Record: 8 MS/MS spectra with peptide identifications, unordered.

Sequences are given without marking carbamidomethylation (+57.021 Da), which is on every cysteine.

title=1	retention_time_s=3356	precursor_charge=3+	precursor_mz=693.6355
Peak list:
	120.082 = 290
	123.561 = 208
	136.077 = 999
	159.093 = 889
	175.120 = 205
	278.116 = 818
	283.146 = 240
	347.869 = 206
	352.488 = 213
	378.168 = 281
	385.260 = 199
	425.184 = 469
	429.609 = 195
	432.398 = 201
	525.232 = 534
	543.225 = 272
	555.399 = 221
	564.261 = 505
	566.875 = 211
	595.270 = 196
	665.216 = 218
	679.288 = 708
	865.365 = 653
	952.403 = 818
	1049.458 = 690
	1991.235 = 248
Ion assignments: y1 +R at 175.12, y4 +CQT at 564.26, y5 +D at 679.29, y6 +W at 865.37, y7 +S at 952.40, y8 +P at 1049.46, y8 2+ at 525.23, b2 +YN at 278.12, b3 +F at 425.18, int. YVD at 378.17, F immonium at 120.08, Y immonium at 136.08, W immonium at 159.09
Sequences that fit:
1. YNFYVDLDPSWDCQTR: very strong, 99%
Modifications: only the fixed ones; Explained intensity: 74%; Stretches of unproven order: Y1-N2, Y4-D8, C13-T15

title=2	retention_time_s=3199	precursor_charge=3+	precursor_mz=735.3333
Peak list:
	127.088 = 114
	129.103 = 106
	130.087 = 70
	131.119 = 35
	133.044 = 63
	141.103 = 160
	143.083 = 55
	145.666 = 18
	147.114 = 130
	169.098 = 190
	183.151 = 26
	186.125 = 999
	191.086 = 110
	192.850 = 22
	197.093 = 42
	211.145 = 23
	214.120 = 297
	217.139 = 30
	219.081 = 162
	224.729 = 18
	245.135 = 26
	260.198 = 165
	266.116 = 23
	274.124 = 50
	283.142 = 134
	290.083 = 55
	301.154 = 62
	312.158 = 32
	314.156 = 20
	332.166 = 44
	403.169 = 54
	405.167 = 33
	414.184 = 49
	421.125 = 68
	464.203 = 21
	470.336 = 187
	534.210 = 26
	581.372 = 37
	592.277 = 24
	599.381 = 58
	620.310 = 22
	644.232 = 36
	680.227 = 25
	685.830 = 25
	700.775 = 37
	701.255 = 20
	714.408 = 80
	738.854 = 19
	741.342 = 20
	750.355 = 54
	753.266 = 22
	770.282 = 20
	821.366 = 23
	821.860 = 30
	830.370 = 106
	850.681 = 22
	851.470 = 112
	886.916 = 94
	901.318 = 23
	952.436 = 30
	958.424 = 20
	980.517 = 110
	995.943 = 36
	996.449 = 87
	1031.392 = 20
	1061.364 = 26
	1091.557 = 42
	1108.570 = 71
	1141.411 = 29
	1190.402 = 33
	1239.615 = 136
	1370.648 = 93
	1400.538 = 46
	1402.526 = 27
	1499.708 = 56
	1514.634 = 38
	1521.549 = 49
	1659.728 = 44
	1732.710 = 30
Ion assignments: y1 +K at 147.11, y2 +L at 260.20, y4 +PI at 470.34, y5 +E at 599.38, y6 +D at 714.41, y7 +H at 851.47, y8 +E at 980.52, y9 +Q at 1108.57, y10 +M at 1239.62, y10 2+ at 620.31, y11 +M at 1370.65, y11 2+ at 685.83, y12 +E at 1499.71, y12 2+ at 750.36, y13 +C at 1659.73, y13 2+ at 830.37, y14 2+ +L at 886.92, y15 2+ +M at 952.44, y16 2+ +S at 995.94, b2 +NV at 214.12, b3 +S at 301.15, y1-H2O at 129.10, y1-NH3 at 130.09, y5-H2O at 581.37, y9-NH3 at 1091.56, y12-H2O 2+ at 741.34, y13-H2O 2+ at 821.37, y13-NH3 2+ at 821.86, b2-NH3 at 197.09, b3-H2O at 283.14, b4-H2O at 414.18, a2 at 186.13, int. PI-CO at 183.15, int. SM-CO at 191.09, int. PI at 211.15, int. ML-CO at 217.14, int. SM at 219.08, int. ML at 245.14, int. LC at 274.12, int. CE at 290.08, int. SML-H2O at 314.16, int. SML at 332.17, int. LCE at 403.17, int. MLC at 405.17, int. CEM at 421.13, int. MLCE at 534.21, C(cam) immonium at 133.04
Sequences that fit:
1. NVSMLCEMMQEHDEPILK: very strong, 99%
Modifications: only the fixed ones; Explained intensity: 76%; Stretches of unproven order: N1-V2, P15-I16

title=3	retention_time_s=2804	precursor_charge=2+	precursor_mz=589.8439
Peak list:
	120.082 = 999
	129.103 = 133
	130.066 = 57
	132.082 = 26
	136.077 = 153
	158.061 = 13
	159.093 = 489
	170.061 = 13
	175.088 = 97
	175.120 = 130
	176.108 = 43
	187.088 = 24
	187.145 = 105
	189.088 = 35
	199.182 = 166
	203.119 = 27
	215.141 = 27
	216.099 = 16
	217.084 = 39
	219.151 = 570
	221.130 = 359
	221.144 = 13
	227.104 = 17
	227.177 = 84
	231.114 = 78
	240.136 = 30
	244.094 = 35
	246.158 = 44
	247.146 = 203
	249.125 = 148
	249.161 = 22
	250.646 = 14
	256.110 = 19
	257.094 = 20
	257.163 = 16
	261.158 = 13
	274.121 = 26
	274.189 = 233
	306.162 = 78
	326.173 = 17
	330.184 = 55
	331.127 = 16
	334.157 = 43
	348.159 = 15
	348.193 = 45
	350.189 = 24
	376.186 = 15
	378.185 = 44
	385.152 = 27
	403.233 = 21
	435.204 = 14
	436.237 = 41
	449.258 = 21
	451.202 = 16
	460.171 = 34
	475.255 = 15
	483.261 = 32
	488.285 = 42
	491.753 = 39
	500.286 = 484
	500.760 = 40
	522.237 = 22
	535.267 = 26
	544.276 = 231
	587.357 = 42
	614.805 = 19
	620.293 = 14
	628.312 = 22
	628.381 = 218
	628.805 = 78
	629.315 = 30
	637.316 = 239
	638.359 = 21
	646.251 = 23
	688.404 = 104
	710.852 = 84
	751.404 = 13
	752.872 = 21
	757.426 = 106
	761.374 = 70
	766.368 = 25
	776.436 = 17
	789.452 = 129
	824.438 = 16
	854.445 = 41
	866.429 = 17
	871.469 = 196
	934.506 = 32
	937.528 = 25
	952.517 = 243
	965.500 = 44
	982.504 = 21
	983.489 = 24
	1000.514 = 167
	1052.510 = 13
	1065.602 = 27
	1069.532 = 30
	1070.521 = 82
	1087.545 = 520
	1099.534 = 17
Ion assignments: y1 +R at 175.12, y2 +A at 246.16, y4 +LE at 488.29, y5 +V at 587.36, y6 +T at 688.40, y7 +T at 789.45, y8 +Y at 952.52, y9 +L at 1065.60, b2 +LL at 227.18, y8-H2O at 934.51, a2 at 199.18, Y immonium at 136.08
Sequences that fit:
1. LLYTTVLEAR: strong, 90%
Modifications: none; Explained intensity: 14%; Stretches of unproven order: L7-E8

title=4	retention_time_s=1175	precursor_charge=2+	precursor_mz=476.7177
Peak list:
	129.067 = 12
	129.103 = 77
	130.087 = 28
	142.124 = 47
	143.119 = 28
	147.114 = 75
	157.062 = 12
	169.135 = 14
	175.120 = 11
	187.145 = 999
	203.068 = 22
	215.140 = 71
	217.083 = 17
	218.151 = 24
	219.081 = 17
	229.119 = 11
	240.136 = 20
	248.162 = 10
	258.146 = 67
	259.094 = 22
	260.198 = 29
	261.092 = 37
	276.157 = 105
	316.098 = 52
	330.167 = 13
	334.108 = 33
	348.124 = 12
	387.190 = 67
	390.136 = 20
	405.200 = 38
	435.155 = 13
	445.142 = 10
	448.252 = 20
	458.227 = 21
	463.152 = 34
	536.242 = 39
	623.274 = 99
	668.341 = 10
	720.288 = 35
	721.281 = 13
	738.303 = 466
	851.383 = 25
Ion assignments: y1 +K at 147.11, y2 +E at 276.16, y3 +E at 405.20, y4 +M at 536.24, y5 +S at 623.27, y6 +D at 738.30, y7 +I at 851.38, b2 +TI at 215.14, b3 +D at 330.17, y1-H2O at 129.10, y1-NH3 at 130.09, y2-H2O at 258.15, y3-H2O at 387.19, y6-H2O at 720.29, y6-NH3 at 721.28, a2 at 187.15, int. DS at 203.07, int. SM at 219.08, int. ID at 229.12, int. EE at 259.09, int. ME at 261.09, int. DSM-H2O at 316.10, int. DSM at 334.11, int. SME at 348.12, int. MEE at 390.14, int. DSME at 463.15
Sequences that fit:
1. TIDSMEEK: very strong, 99%
Modifications: none; Explained intensity: 89%; Stretches of unproven order: none

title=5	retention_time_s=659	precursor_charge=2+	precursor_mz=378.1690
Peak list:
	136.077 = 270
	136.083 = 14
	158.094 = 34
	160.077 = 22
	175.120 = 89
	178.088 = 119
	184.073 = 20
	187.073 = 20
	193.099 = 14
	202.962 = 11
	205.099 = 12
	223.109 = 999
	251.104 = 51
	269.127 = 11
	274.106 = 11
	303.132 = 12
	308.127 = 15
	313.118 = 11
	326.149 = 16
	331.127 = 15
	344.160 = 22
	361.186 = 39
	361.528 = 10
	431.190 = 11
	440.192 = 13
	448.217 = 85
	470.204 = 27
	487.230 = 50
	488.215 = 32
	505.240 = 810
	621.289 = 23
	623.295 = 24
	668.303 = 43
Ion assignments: y1 +R at 175.12, y3 +GE at 361.19, y4 +S at 448.22, y5 +G at 505.24, y6 +Y at 668.30, b2 +SY at 251.10, b3 +G at 308.13, y1-NH3 at 158.09, y3-NH3 at 344.16, y4-NH3 at 431.19, y5-H2O at 487.23, y5-NH3 at 488.22, a2 at 223.11, int. GE at 187.07, int. SGE at 274.11, int. GSGE at 331.13, Y immonium at 136.08
Sequences that fit:
1. SYGSGER: very strong, 98%
Modifications: none; Explained intensity: 88%; Stretches of unproven order: G5-E6

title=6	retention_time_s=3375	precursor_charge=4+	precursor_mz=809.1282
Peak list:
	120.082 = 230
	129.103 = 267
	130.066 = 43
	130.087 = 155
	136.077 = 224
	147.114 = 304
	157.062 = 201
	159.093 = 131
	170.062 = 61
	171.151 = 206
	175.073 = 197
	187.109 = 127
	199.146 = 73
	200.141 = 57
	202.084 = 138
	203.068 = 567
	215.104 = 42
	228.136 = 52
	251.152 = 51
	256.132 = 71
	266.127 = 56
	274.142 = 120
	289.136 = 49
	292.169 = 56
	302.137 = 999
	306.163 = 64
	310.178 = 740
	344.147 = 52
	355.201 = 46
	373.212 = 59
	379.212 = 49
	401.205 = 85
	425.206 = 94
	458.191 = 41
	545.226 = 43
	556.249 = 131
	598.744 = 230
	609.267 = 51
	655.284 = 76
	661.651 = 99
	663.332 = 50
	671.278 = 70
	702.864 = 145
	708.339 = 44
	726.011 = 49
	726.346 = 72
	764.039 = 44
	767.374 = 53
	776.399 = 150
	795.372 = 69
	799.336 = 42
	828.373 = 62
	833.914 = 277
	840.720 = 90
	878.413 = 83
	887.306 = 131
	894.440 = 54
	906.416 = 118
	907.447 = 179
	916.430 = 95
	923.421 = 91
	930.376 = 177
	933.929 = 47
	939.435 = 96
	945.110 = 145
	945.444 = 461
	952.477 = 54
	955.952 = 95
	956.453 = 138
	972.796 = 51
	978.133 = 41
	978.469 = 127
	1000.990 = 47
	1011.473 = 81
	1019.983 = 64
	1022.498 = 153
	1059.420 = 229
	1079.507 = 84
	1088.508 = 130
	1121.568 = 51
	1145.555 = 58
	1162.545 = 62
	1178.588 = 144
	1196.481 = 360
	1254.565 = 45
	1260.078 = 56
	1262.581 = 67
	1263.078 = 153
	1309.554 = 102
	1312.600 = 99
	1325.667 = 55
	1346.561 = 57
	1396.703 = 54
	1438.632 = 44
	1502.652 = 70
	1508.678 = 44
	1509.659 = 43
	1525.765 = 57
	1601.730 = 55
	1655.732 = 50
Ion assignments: y1 +K at 147.11, y2 +Y at 310.18, y3 +D at 425.21, y4 +M at 556.25, y5 +D at 671.28, y6 +Q at 799.34, y7 +M at 930.38, y8 +E at 1059.42, y9 +H at 1196.48, y9 2+ at 598.74, y10 +I at 1309.55, y10 2+ at 655.28, y13 +FAQ at 1655.73, y13 2+ at 828.37, y15 2+ +GV at 906.42, y16 2+ +V at 955.95, y17 2+ +Q at 1019.98, y18 2+ +H at 1088.51, y18 3+ at 726.01, y21 2+ +DDL at 1260.08, y24 3+ +SNL at 945.11, y25 3+ +V at 978.13, b2 +SD at 203.07, b3 +V at 302.14, b4 +V at 401.21, y1-H2O at 129.10, y1-NH3 at 130.09, y2-H2O at 292.17, y17-NH3 2+ at 1011.47, y18-H2O 2+ at 1079.51, a2 at 175.07, a3 at 274.14, a4 at 373.21, int. VV-CO at 171.15, int. VS at 187.11, int. VV at 199.15, int. NL-CO at 200.14, int. SN at 202.08, int. DV at 215.10, int. NL at 228.14, int. LH at 251.15, int. HQ at 266.13, int. LDD at 344.15, int. LHQ at 379.21, int. NLDD at 458.19, F immonium at 120.08, Y immonium at 136.08, y18 3+ 13C at 726.35, y24 3+ 13C at 945.44, y16 2+ 13C at 956.45, y25 3+ 13C at 978.47
Sequences that fit:
1. SDVVSNLDDLHQVGVFAQIHEMQDMDYK: very strong, 99%
Modifications: none; Explained intensity: 67%; Stretches of unproven order: S1-D2, S5-L7, D8-L10, G14-V15, F16-Q18

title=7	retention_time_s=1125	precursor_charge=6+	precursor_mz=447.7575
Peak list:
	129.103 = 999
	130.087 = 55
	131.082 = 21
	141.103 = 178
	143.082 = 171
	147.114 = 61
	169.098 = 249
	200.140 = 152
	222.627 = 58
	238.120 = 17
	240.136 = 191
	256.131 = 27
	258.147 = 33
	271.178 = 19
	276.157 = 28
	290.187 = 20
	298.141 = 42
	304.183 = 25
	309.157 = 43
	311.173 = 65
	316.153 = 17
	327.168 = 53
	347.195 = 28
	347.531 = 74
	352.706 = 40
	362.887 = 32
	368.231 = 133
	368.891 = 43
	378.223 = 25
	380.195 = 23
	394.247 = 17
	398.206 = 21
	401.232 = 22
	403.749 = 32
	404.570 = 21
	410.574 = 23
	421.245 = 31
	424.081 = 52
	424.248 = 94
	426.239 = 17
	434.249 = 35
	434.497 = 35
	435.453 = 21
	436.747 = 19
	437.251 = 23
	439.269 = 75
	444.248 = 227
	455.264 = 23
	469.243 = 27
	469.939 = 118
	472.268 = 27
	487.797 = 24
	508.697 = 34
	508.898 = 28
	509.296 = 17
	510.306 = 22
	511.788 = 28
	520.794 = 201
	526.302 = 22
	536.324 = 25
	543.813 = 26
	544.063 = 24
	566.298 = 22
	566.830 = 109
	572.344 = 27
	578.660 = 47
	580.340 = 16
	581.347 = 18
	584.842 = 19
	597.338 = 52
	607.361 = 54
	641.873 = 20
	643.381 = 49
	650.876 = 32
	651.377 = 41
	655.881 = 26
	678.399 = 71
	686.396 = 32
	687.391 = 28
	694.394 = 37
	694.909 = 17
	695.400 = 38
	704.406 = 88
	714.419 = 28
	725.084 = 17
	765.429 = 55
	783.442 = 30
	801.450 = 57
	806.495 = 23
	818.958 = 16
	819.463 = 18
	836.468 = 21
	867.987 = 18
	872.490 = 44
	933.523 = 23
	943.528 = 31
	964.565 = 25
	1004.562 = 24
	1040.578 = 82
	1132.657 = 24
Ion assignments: y1 +K at 147.11, y2 +E at 276.16, y3 +A at 347.20, y4 +P at 444.25, y4 2+ at 222.63, y5 +K at 572.34, y6 +A at 643.38, y7 +A at 714.42, y8 +S at 801.45, y8 2+ at 401.23, y9 +A at 872.49, y9 2+ at 436.75, y10 +A at 943.53, y10 2+ at 472.27, y11 +P at 1040.58, y11 2+ at 520.79, y11 3+ at 347.53, y12 2+ +K at 584.84, y14 2+ +AA at 655.88, y15 2+ +P at 704.41, y15 3+ at 469.94, y17 2+ +SA at 783.44, y18 2+ +A at 818.96, y19 3+ +P at 578.66, y28 6+ at 424.08, b2 +AA at 143.08, b3 +P at 240.14, b4 +A at 311.17, b6 +AK at 510.31, b7 +P at 607.36, b7 2+ at 304.18, b8 +A at 678.40, b16 2+ at 686.40, b20 3+ at 580.34, y1-H2O at 129.10, y1-NH3 at 130.09, y2-H2O at 258.15, y4-H2O at 426.24, y11-H2O 2+ at 511.79, y15-H2O 2+ at 695.40, int. PAS-H2O at 238.12, int. PAS at 256.13, int. AAK at 271.18, int. PAE at 298.14, int. PASA at 327.17, int. PAAK at 368.23, int. PAASA at 398.21, int. PAAAK at 439.27, int. PAASAA at 469.24, int. PAAKPA at 536.32, y28 6+ 13C at 424.25, y18 2+ 13C at 819.46
Sequences that fit:
1. AAPAAKPAAAKPASAPAAKPAASAAKPAEK: very strong, 99%
Modifications: none; Explained intensity: 67%; Stretches of unproven order: A5-K6, A9-K11, S14-A15

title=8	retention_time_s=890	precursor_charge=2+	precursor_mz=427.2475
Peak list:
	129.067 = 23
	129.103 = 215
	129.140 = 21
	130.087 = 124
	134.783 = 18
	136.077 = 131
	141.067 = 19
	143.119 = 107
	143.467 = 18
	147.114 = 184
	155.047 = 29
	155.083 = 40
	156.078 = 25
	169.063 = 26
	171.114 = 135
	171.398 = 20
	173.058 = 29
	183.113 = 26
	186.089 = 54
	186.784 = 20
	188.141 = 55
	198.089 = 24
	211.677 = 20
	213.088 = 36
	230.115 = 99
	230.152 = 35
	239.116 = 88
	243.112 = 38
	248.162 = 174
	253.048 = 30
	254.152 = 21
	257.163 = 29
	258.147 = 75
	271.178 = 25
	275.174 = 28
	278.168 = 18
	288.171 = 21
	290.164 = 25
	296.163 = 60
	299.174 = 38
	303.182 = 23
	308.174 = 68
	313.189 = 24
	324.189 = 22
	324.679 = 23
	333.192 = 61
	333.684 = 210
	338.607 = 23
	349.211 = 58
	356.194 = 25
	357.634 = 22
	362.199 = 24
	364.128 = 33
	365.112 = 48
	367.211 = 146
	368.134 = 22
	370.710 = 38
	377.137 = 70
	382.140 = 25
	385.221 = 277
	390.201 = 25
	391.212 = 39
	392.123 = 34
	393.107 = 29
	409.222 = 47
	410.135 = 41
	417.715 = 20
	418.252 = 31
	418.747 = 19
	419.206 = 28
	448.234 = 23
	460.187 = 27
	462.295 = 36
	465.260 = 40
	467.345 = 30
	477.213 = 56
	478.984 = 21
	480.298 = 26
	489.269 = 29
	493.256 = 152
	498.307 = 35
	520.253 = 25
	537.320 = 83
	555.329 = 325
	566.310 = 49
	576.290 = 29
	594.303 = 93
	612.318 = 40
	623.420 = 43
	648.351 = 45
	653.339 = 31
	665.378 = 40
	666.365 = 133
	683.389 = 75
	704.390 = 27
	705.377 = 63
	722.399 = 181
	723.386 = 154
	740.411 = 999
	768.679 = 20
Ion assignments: y1 +K at 147.11, y2 +T at 248.16, y3 +H at 385.22, y4 +I at 498.31, y5 +G at 555.33, y5 2+ at 278.17, y6 +Q at 683.39, y7 +G at 740.41, y7 2+ at 370.71, b2 +IG at 171.11, b3 +Q at 299.17, b4 +G at 356.19, y1-H2O at 129.10, y1-NH3 at 130.09, y2-H2O at 230.15, y3-H2O at 367.21, y4-H2O at 480.30, y5-H2O at 537.32, y6-H2O at 665.38, y6-NH3 at 666.37, y6-H2O 2+ at 333.19, y6-NH3 2+ at 333.68, y7-H2O at 722.40, y7-NH3 at 723.39, y7-NH3 2+ at 362.20, a2 at 143.12, a3 at 271.18, int. GQ at 186.09, int. HT at 239.12, int. GQG at 243.11, int. GIH at 308.17, int. GIHT at 409.22
Sequences that fit:
1. IGQGIHTK: very strong, 99%
Modifications: none; Explained intensity: 63%; Stretches of unproven order: none

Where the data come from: Organism(s): Trichoplusia ni. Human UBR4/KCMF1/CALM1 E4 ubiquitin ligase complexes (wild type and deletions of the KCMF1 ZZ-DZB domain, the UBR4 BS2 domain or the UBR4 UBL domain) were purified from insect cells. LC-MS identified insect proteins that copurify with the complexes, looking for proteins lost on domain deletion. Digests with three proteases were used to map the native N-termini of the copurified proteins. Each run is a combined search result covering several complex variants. Experimental condition: strain: High Five cells; material: purified recombinant human UBR4/KCMF1/CALM1 complex with copurified insect proteins; extract: HisTrap affinity and size-exclusion purification. The digestion used trypsin. Tandem mass spectra were obtained on Orbitrap Exploris 480 by means of HCD fragmentation.